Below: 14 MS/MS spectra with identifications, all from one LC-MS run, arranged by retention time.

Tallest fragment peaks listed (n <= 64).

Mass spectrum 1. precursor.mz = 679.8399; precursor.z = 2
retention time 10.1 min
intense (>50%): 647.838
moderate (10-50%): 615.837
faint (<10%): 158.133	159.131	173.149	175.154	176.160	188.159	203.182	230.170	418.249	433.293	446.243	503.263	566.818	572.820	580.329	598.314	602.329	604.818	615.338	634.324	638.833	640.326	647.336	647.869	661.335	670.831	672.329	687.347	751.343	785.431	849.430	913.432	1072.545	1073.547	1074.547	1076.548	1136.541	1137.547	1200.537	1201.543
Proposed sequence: (tmt)-TDGM(ox)EM(ox)GK(tmt)
Confidence: 0.90
Modified residues: a TMT 6/10/11-plex tag on the N-terminus, oxidation on M4, oxidation on M6 and a TMT 6/10/11-plex tag on K8
Elemental formula: C49[13C]8H97N11[15N]2O20S2
Share of listed intensity explained: 56%
Measured neutral mass: 1357.665 Da
Peak labels:
m/z 433.29: y2+
m/z 580.33: y3+
m/z 913.43: y6+
m/z 446.24: b2+
m/z 503.26: b3+
m/z 849.43: y6-CH4SO+
m/z 418.25: a2+
m/z 647.84: parent-CH4SO++
m/z 670.83: parent-H2O++
m/z 230.17: tag ion

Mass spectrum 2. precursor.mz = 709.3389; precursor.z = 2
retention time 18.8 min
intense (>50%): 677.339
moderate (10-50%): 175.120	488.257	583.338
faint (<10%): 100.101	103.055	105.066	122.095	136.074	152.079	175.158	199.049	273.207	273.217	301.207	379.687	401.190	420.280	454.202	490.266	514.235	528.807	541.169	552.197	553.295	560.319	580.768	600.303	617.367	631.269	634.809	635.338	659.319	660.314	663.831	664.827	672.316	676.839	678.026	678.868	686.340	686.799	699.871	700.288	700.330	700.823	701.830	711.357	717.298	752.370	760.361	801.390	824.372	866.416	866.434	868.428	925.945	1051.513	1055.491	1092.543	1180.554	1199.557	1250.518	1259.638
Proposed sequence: (tmt)-AFYM(ox)GDGQQR
Confidence: 0.90
Modified residues: a TMT 6/10/11-plex tag on the N-terminus and oxidation on M4
Elemental formula: C58[13C]4H93N16[15N]O19S
Share of listed intensity explained: 49%
Measured neutral mass: 1416.663 Da
Peak labels:
m/z 175.12: y1+
m/z 488.26: y4+
m/z 660.31: y6+
m/z 301.21: b1+
m/z 273.22: a1+
m/z 420.28: a2+
m/z 583.34: a3+
m/z 677.34: parent-CH4SO++
m/z 700.33: parent-H2O++
m/z 700.82: parent-NH3++
m/z 136.07: imm. Y

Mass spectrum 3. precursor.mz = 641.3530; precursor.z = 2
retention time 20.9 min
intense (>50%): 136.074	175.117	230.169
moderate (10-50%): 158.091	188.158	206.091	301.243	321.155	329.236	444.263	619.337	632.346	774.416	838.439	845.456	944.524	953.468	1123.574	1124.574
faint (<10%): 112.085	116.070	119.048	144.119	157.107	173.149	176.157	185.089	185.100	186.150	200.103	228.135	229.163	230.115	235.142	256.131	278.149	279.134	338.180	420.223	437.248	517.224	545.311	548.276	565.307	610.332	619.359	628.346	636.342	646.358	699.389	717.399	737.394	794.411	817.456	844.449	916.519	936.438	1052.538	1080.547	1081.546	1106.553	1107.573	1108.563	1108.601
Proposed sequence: (tmt)-VDTTAGAVYR
Confidence: 0.99
Modified residues: a TMT 6/10/11-plex tag on the N-terminus
Elemental formula: C53[13C]4H93N14[15N]O18
Share of listed intensity explained: 73%
Measured neutral mass: 1280.691 Da
Peak labels:
m/z 175.12: y1+
m/z 338.18: y2+
m/z 437.25: y3+
m/z 565.31: y5+
m/z 636.34: y6+
m/z 737.39: y7+
m/z 838.44: y8+
m/z 953.47: y9+
m/z 329.24: b1+
m/z 444.26: b2+
m/z 545.31: b3+
m/z 646.36: b4+
m/z 717.40: b5+
m/z 774.42: b6+
m/z 845.46: b7+
m/z 944.52: b8+
m/z 1107.57: b9+
m/z 157.11: y1-H2O+
m/z 158.09: y1-NH3+
m/z 321.16: y2-NH3+
m/z 420.22: y3-NH3+
m/z 548.28: y5-NH3+
m/z 936.44: y9-NH3+
m/z 628.35: b4-H2O+
m/z 699.39: b5-H2O+
m/z 301.24: a1+
m/z 817.46: a7+
m/z 632.35: parent-H2O++
m/z 200.10: internal AGA
m/z 228.14: internal GAV
m/z 136.07: imm. Y
m/z 230.17: tag ion

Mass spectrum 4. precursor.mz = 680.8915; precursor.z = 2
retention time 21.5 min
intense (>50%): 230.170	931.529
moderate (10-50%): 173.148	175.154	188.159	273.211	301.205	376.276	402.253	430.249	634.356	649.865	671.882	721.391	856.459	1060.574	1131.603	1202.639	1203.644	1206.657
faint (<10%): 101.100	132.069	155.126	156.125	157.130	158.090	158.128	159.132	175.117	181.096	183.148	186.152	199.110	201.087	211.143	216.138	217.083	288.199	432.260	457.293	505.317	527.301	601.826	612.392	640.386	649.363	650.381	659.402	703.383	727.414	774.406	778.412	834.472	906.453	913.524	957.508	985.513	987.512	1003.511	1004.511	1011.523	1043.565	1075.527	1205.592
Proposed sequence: (tmt)-AEPLSEEK(tmt)
Confidence: 0.99
Modified residues: a TMT 6/10/11-plex tag on the N-terminus and a TMT 6/10/11-plex tag on K8
Elemental formula: C54[13C]8H103N11[15N]2O20
Share of listed intensity explained: 53%
Measured neutral mass: 1359.768 Da
Peak labels:
m/z 376.28: y1+
m/z 505.32: y2+
m/z 634.36: y3+
m/z 721.39: y4+
m/z 834.47: y5+
m/z 931.53: y6+
m/z 1060.57: y7+
m/z 301.21: b1+
m/z 430.25: b2+
m/z 527.30: b3+
m/z 640.39: b4+
m/z 727.41: b5+
m/z 856.46: b6+
m/z 985.51: b7+
m/z 703.38: y4-H2O+
m/z 913.52: y6-H2O+
m/z 273.21: a1+
m/z 402.25: a2+
m/z 612.39: a4+
m/z 957.51: a7+
m/z 671.88: parent-H2O++
m/z 230.17: tag ion

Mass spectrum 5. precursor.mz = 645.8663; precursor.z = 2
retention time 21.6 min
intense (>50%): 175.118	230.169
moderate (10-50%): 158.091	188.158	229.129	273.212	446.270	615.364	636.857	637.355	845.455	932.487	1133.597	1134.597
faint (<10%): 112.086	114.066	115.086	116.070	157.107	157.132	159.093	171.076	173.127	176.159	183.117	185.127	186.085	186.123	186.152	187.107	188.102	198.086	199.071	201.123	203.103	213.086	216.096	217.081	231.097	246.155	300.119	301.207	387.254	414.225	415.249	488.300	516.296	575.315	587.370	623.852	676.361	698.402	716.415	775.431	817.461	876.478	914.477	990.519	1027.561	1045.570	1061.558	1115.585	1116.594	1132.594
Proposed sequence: (tmt)-ANTVTESLAR
Confidence: 0.99
Modified residues: a TMT 6/10/11-plex tag on the N-terminus
Elemental formula: C51[13C]4H96N15[15N]O19
Share of listed intensity explained: 78%
Measured neutral mass: 1289.718 Da
Peak labels:
m/z 175.12: y1+
m/z 246.16: y2+
m/z 446.27: y4+
m/z 575.32: y5+
m/z 676.36: y6+
m/z 775.43: y7+
m/z 876.48: y8+
m/z 990.52: y9+
m/z 301.21: b1+
m/z 415.25: b2+
m/z 516.30: b3+
m/z 615.36: b4+
m/z 716.42: b5+
m/z 845.46: b6+
m/z 932.49: b7+
m/z 1045.57: b8+
m/z 157.11: y1-H2O+
m/z 158.09: y1-NH3+
m/z 229.13: y2-NH3+
m/z 698.40: b5-H2O+
m/z 914.48: b7-H2O+
m/z 1027.56: b8-H2O+
m/z 273.21: a1+
m/z 387.25: a2+
m/z 488.30: a3+
m/z 587.37: a4+
m/z 817.46: a6+
m/z 636.86: parent-H2O++
m/z 637.36: parent-NH3++
m/z 157.13: internal LA-CO
m/z 173.13: internal TV-CO
m/z 185.13: internal LA
m/z 188.10: internal NT-CO
m/z 198.09: internal NT-H2O
m/z 199.07: internal ES-H2O
m/z 201.12: internal TV
m/z 203.10: internal TE-CO
m/z 213.09: internal TE-H2O
m/z 216.10: internal NT
m/z 217.08: internal ES
m/z 231.10: internal TE
m/z 112.09: imm. R-NH3
m/z 230.17: tag ion
m/z 159.09: y1-NH3+ isotope

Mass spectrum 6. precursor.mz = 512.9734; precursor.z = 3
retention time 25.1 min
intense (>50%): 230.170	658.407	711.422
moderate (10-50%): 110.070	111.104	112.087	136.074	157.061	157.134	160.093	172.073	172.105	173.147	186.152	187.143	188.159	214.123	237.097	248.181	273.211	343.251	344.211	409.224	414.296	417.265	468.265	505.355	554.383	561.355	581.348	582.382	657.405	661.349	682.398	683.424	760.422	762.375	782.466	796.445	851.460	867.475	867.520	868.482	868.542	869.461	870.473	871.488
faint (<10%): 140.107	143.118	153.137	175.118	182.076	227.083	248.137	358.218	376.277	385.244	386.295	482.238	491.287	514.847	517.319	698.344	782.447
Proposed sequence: (tmt)-LAPAEAPPGQK(tmt)
Confidence: 0.99
Modified residues: a TMT 6/10/11-plex tag on the N-terminus and a TMT 6/10/11-plex tag on K11
Elemental formula: C64[13C]8H119N15[15N]2O19
Share of listed intensity explained: 35%
Measured neutral mass: 1535.898 Da
Peak labels:
m/z 376.28: y1+
m/z 561.36: y3+
m/z 658.41: y4+
m/z 343.25: b1+
m/z 414.30: b2+
m/z 582.38: b4+
m/z 711.42: b5+
m/z 782.47: b6+
m/z 386.30: a2+
m/z 554.38: a4+
m/z 683.42: a5+
m/z 230.17: tag ion

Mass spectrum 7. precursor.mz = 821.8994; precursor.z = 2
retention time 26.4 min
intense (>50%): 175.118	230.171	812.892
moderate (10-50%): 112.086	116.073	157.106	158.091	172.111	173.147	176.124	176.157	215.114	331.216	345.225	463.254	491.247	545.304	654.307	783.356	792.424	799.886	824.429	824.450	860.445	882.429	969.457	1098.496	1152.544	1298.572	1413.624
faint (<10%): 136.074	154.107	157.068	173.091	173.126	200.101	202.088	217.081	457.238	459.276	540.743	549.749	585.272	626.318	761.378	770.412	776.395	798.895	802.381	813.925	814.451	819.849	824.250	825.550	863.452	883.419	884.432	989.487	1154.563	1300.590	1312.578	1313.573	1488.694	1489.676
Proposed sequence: (tmt)-TC(cam)YEVSEAELGR
Confidence: 0.99
Modified residues: a TMT 6/10/11-plex tag on the N-terminus and carbamidomethylation on C2
Elemental formula: C66[13C]4H112N17[15N]O25S
Share of listed intensity explained: 64%
Measured neutral mass: 1641.784 Da
Peak labels:
m/z 175.12: y1+
m/z 345.23: y3+
m/z 545.30: y5+
m/z 761.38: y7+
m/z 860.45: y8+
m/z 989.49: y9+
m/z 1152.54: y10+
m/z 1312.58: y11+
m/z 331.22: b1+
m/z 491.25: b2+
m/z 654.31: b3+
m/z 783.36: b4+
m/z 882.43: b5+
m/z 969.46: b6+
m/z 1098.50: b7+
m/z 1298.57: b9+
m/z 158.09: y1-NH3+
m/z 215.11: y2-NH3+
m/z 457.24: y4-NH3+
m/z 463.25: a2+
m/z 626.32: a3+
m/z 812.89: parent-H2O++
m/z 217.08: internal SE
m/z 112.09: imm. R-NH3
m/z 136.07: imm. Y
m/z 230.17: tag ion
m/z 1313.57: y11+ isotope

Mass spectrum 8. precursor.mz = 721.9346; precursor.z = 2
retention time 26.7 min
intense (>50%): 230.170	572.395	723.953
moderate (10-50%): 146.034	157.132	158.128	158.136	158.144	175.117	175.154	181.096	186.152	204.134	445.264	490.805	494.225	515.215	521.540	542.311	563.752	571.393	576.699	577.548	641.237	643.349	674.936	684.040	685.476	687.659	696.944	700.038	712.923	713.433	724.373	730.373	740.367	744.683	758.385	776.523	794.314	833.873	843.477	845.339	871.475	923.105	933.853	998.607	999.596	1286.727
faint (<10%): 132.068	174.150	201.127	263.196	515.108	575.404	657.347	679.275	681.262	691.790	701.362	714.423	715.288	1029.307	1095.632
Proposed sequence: (tmt)-TNPESIPVK(tmt)
Confidence: 0.95
Modified residues: a TMT 6/10/11-plex tag on the N-terminus and a TMT 6/10/11-plex tag on K9
Elemental formula: C59[13C]8H113N13[15N]2O19
Share of listed intensity explained: 35%
Measured neutral mass: 1441.855 Da
Peak labels:
m/z 572.40: y3+
m/z 685.48: y4+
m/z 998.61: y7+
m/z 445.26: b2+
m/z 542.31: b3+
m/z 758.39: b5+
m/z 871.48: b6+
m/z 490.81: y7-H2O++
m/z 1095.63: y8-NH3+
m/z 740.37: b5-H2O+
m/z 843.48: a6+
m/z 712.92: parent-H2O++
m/z 230.17: tag ion

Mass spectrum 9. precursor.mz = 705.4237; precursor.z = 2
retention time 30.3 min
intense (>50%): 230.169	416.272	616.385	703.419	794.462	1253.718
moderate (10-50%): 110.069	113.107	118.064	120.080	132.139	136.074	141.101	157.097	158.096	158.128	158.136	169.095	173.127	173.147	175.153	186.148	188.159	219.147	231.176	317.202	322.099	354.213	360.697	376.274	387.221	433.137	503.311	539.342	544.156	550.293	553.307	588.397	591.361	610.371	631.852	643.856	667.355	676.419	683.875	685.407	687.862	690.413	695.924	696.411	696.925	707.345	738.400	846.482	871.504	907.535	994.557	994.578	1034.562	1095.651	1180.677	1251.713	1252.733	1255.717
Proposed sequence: (tmt)-SVSLSPAYK(tmt)
Confidence: 0.99
Modified residues: a TMT 6/10/11-plex tag on the N-terminus and a TMT 6/10/11-plex tag on K9
Elemental formula: C59[13C]8H110N12[15N]2O18
Share of listed intensity explained: 51%
Measured neutral mass: 1408.833 Da
Peak labels:
m/z 376.27: y1+
m/z 539.34: y2+
m/z 610.37: y3+
m/z 354.21: y4++
m/z 794.46: y5+
m/z 907.54: y6+
m/z 994.58: y7+
m/z 317.20: b1+
m/z 416.27: b2+
m/z 503.31: b3+
m/z 616.39: b4+
m/z 703.42: b5+
m/z 871.50: b7+
m/z 1034.56: b8+
m/z 690.41: y4-NH3+
m/z 685.41: b5-H2O+
m/z 696.41: parent-H2O++
m/z 141.10: internal PA-CO
m/z 169.10: internal PA
m/z 387.22: internal VSLS
m/z 136.07: imm. Y
m/z 230.17: tag ion

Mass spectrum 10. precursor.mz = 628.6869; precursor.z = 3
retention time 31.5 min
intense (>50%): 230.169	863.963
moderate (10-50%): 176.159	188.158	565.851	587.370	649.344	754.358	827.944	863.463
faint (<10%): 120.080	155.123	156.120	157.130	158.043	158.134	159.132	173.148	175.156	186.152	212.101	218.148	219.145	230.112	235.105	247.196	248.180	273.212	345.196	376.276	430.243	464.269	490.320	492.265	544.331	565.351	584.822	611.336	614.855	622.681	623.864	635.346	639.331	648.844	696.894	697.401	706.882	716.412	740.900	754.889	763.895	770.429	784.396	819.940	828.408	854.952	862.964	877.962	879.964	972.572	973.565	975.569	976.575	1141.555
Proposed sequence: (tmt)-DFFDGK(tmt)EPNK(tmt)
Confidence: 0.99
Modified residues: a TMT 6/10/11-plex tag on the N-terminus, a TMT 6/10/11-plex tag on K6 and a TMT 6/10/11-plex tag on K10
Elemental formula: C78[13C]12H137N16[15N]3O24
Share of listed intensity explained: 52%
Measured neutral mass: 1883.039 Da
Peak labels:
m/z 376.28: y1+
m/z 490.32: y2+
m/z 587.37: y3+
m/z 716.41: y4+
m/z 565.85: y6++
m/z 696.89: y8++
m/z 770.43: y9++
m/z 345.20: b1+
m/z 492.27: b2+
m/z 639.33: b3+
m/z 754.36: b4+
m/z 584.82: b6++
m/z 649.34: b7++
m/z 754.89: b9++
m/z 614.86: y7-NH3++
m/z 464.27: a2+
m/z 611.34: a3+
m/z 622.68: parent-H2O+++
m/z 544.33: internal GK(tmt)E
m/z 120.08: imm. F
m/z 230.17: tag ion
m/z 697.40: y8++ isotope

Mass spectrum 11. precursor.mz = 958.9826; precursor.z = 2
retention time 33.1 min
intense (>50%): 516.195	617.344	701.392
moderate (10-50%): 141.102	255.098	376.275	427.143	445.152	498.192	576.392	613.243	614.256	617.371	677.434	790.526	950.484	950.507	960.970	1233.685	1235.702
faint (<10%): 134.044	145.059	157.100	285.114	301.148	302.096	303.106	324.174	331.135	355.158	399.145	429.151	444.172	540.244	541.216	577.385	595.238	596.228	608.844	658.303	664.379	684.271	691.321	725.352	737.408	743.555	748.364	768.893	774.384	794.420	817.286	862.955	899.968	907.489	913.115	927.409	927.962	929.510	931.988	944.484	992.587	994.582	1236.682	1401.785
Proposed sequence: (ac)-TEGDAPAPGSSDITSIK(tmt)
Confidence: 0.99
Modified residues: acetylation on the N-terminus and a TMT 6/10/11-plex tag on K17
Elemental formula: C78[13C]4H134N19[15N]O32
Share of listed intensity explained: 61%
Measured neutral mass: 1915.951 Da
Peak labels:
m/z 376.28: y1+
m/z 576.39: y3+
m/z 677.43: y4+
m/z 790.53: y5+
m/z 992.59: y7+
m/z 1233.69: y10+
m/z 617.34: y10++
m/z 1401.79: y12+
m/z 701.39: y12++
m/z 794.42: y14++
m/z 445.15: b4+
m/z 516.20: b5+
m/z 613.24: b6+
m/z 684.27: b7+
m/z 608.84: y10-NH3++
m/z 255.10: b2-H2O+
m/z 427.14: b4-H2O+
m/z 498.19: b5-H2O+
m/z 595.24: b6-H2O+
m/z 950.48: parent-NH3++
m/z 145.06: internal GS
m/z 302.10: internal EGD
m/z 355.16: internal DAPA
m/z 444.17: internal PGSSD

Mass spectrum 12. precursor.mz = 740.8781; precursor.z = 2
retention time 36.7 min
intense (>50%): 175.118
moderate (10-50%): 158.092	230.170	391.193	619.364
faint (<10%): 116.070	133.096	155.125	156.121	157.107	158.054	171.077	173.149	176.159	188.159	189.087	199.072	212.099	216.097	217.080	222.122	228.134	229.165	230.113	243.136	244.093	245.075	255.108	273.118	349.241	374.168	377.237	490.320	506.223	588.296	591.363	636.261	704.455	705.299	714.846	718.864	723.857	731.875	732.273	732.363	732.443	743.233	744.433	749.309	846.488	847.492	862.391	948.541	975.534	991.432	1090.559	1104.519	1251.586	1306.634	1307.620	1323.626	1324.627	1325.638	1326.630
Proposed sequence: (tmt)-FLEINEDTDR
Confidence: 0.99
Modified residues: a TMT 6/10/11-plex tag on the N-terminus
Elemental formula: C61[13C]4H102N15[15N]O23
Share of listed intensity explained: 78%
Measured neutral mass: 1479.742 Da
Peak labels:
m/z 175.12: y1+
m/z 391.19: y3+
m/z 506.22: y4+
m/z 749.31: y6+
m/z 862.39: y7+
m/z 991.43: y8+
m/z 1104.52: y9+
m/z 377.24: b1+
m/z 490.32: b2+
m/z 619.36: b3+
m/z 732.44: b4+
m/z 846.49: b5+
m/z 975.53: b6+
m/z 1090.56: b7+
m/z 1306.63: b9+
m/z 157.11: y1-H2O+
m/z 158.09: y1-NH3+
m/z 273.12: y2-NH3+
m/z 374.17: y3-NH3+
m/z 732.27: y6-NH3+
m/z 349.24: a1+
m/z 591.36: a3+
m/z 704.46: a4+
m/z 731.88: parent-H2O++
m/z 732.36: parent-NH3++
m/z 189.09: internal DT-CO
m/z 199.07: internal DT-H2O
m/z 216.10: internal NE-CO
m/z 217.08: internal DT
m/z 228.13: internal IN
m/z 244.09: internal NE
m/z 245.08: internal ED
m/z 230.17: tag ion

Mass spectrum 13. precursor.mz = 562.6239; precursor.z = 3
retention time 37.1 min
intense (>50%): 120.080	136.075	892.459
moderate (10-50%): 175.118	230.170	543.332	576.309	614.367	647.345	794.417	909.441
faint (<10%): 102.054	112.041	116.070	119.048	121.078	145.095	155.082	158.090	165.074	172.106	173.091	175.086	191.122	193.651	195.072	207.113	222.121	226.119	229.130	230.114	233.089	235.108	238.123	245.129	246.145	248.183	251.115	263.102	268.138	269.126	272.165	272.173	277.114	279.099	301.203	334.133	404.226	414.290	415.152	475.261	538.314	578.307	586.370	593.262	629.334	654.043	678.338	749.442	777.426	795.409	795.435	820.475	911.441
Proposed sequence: (tmt)-ALEAYDFATATQR
Confidence: 0.99
Modified residues: a TMT 6/10/11-plex tag on the N-terminus
Elemental formula: C72[13C]4H117N18[15N]O24
Share of listed intensity explained: 84%
Measured neutral mass: 1684.850 Da
Peak labels:
m/z 175.12: y1+
m/z 404.23: y3+
m/z 475.26: y4+
m/z 576.31: y5+
m/z 647.35: y6+
m/z 794.42: y7+
m/z 909.44: y8+
m/z 301.20: b1+
m/z 414.29: b2+
m/z 543.33: b3+
m/z 614.37: b4+
m/z 777.43: b5+
m/z 892.46: b6+
m/z 158.09: y1-NH3+
m/z 229.13: y4-H2O++
m/z 629.33: y6-H2O+
m/z 586.37: a4+
m/z 749.44: a5+
m/z 145.10: internal AT-CO
m/z 155.08: internal AT-H2O
m/z 173.09: internal AT
m/z 207.11: internal AY-CO
m/z 230.11: internal TQ
m/z 235.11: internal AY
m/z 263.10: internal DF
m/z 279.10: internal YD
m/z 102.05: imm. E
m/z 120.08: imm. F
m/z 136.08: imm. Y
m/z 230.17: tag ion

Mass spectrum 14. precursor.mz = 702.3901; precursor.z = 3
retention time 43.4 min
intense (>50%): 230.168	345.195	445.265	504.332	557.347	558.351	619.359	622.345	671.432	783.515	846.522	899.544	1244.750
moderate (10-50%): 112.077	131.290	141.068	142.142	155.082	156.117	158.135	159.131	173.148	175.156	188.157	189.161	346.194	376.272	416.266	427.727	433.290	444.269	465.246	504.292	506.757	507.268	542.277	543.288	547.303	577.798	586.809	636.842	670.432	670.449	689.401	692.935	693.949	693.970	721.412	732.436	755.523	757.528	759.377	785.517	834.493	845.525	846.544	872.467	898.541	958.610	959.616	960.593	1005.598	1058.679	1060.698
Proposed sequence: (tmt)-EQQSGLGTAAVIVMDK(tmt)
Confidence: 0.90
Modified residues: a TMT 6/10/11-plex tag on the N-terminus and a TMT 6/10/11-plex tag on K16
Elemental formula: C85[13C]8H159N21[15N]2O29S
Share of listed intensity explained: 13%
Measured neutral mass: 2104.148 Da
Peak labels:
m/z 376.27: y1+
m/z 622.35: y3+
m/z 721.41: y4+
m/z 834.49: y5+
m/z 759.38: b5+
m/z 872.47: b6+
m/z 230.17: tag ion
Likely interfering peptide: (tmt)-DVLLLDAGK(tmt) (2+), giving y3+ 504.33, b3+ 557.35, y4+ 619.36, b4+ 670.43, b5+ 783.52, y6+ 845.53, b6+ 898.54, y7+ 958.61

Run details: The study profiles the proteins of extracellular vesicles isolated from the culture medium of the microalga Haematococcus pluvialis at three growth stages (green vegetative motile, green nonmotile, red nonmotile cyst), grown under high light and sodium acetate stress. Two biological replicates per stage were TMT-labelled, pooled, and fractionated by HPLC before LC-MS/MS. EVs isolated from culture medium; proteins extracted with an exosome protein kit, reduced with DTT, alkylated with iodoacetamide, trypsin digested, C18 desalted, TMT labelled, HPLC fractionated, LC-MS/MS, MaxQuant. The digestion used trypsin.